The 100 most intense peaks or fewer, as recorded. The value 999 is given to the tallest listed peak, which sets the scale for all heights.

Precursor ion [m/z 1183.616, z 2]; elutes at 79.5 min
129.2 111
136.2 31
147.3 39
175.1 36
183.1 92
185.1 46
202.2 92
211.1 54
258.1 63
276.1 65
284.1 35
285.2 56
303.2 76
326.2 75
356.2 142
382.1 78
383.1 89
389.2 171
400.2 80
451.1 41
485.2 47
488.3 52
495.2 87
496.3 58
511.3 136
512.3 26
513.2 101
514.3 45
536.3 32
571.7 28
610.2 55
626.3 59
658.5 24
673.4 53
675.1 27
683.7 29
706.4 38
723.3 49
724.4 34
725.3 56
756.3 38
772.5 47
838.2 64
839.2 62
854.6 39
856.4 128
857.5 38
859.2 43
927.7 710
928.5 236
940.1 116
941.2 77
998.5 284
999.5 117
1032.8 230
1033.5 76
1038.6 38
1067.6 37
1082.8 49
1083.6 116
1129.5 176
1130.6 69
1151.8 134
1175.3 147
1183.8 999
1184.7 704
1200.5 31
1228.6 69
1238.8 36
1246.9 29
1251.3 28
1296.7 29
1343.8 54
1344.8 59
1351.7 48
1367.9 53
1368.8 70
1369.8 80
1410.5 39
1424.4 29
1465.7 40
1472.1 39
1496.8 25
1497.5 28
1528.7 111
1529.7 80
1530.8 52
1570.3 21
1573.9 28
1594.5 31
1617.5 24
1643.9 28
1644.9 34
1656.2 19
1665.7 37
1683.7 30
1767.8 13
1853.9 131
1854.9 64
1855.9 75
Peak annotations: 276.1 [y2], 389.2 [y3], 488.3 [y4], 673.4 [y6], 772.5 [y7], 998.5 [y9], 1129.5 [y10], 1228.6 [y11], 1343.8 [y12], 1528.7 [y14], 1643.9 [y15], 1853.9 [y17], 927.7 [y17++], 1032.8 [y19++], 202.2 [b2], 303.2 [b3], 400.2 [b4], 513.2 [b5], 610.2 [b6], 723.3 [b7], 1465.7 [b14], 940.1 [b18++], 258.1 [y2-H2O], 185.1 [b2-NH3], 285.2 [b3-H2O], 382.1 [b4-H2O], 383.1 [b4-NH3], 495.2 [b5-H2O], 706.4 [b7-NH3], 1351.7 [b13-NH3], 485.2 [a5], 514.3 [b5 M+1], 999.5 [y9 M+1], 1130.6 [y10 M+1], 1529.7 [y14 M+1], 1644.9 [y15 M+1], 1854.9 [y17 M+1]
Best candidate: SNTPIPLDGKDVMPEVNAVLEK [99%]
Modifications: none
Calculated monoisotopic mass: 2365.2199 Da
Cleavages seen: 17 of 21
Source protein: Glucose-6-phosphate isomerase (gpi.S, Q6GP33)
Location: 106-127
Species: Xenopus laevis
Precursor neutral mass: 2365.217 Da
Order taken from the database: S1-N2, G9-K10, N17-A18, E21-K22

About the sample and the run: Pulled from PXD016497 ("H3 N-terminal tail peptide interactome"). The sample was taken from Xenopus laevis. Sample details: material: egg extract; extract: biotinylated H3.3 N-terminal tail peptide pull-down, streptavidin beads. Proteolysis was carried out with trypsin. Spectra were recorded on Orbitrap Fusion using HCD fragmentation. The fragment scans are low resolution (about ±0.5 m/z).